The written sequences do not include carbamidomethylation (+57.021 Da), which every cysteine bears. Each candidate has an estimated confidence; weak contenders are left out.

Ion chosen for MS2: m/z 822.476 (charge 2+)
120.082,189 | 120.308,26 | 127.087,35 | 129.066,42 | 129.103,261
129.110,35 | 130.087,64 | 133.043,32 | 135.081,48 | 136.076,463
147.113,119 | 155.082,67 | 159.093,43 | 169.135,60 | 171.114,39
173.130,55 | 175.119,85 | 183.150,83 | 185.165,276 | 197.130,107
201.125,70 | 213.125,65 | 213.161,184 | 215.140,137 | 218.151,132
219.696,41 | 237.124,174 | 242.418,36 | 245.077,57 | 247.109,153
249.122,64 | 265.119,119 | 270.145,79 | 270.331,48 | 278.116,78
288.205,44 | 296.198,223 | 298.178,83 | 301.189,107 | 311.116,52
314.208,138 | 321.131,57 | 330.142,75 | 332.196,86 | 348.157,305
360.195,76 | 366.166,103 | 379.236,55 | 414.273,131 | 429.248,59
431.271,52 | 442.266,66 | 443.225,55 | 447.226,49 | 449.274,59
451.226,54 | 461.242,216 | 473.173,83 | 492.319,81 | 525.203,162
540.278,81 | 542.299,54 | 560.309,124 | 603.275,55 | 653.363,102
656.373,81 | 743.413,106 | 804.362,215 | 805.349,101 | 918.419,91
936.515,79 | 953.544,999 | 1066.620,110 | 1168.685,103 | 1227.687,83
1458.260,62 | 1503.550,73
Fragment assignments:
y1-H2O: 129.103
y1-NH3: 130.087
immonium Y: 136.076
y1: 147.113
a2: 185.165
b2: 213.161
b3-H2O: 296.198
internal PIS: 298.178
y3: 301.189
b3: 314.208
internal SNQ: 330.142
internal TYT-H2O: 348.157
internal TYT: 366.166
y4: 414.273
internal ISNQ: 443.225
internal PISNQ: 540.278
b5-H2O: 560.309
internal PISNQL: 653.363
y6: 656.373
y7: 743.413
y9-NH3: 936.515
y9: 953.544
y10: 1066.620
Putative peptide: VLTYTIPISNQLGPK
How sure: very strong, 99%
Close rivals: n/a
Modifications: none
Monoisotopic mass: 1642.9294 Da
Bonds covered: 9 of 14
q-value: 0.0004
Protein: Protein Aster-A (Gramd1a, Q8VEF1)
Position in protein: 424-438

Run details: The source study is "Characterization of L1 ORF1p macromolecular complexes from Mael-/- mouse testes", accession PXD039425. The sample was sourced from Mus musculus. The enzyme used for digestion was trypsin. Instrument = Q Exactive; fragmentation = HCD.